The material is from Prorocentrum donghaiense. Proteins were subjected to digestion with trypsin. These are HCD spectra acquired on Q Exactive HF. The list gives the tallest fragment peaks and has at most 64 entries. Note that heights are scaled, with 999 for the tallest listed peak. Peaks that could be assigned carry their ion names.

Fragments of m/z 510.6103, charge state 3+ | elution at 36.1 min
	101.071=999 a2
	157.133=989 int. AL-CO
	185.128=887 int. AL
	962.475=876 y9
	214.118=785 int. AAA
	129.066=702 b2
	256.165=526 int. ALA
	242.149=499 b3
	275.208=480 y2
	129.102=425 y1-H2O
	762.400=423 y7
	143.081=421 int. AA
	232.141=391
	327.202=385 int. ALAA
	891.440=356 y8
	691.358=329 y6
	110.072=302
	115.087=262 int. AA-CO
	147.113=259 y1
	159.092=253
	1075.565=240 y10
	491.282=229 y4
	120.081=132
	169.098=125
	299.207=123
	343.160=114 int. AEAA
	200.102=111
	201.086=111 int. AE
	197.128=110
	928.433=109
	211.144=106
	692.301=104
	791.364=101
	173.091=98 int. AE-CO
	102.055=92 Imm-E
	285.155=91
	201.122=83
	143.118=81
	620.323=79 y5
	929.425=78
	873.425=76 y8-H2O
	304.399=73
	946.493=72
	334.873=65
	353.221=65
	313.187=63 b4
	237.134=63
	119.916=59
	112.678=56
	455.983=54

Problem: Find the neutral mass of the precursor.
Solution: 1528.809 Da, from (m/z − 1.00728) × 3.

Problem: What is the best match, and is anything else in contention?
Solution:
1. GALAAAIAEAAETDKK	secure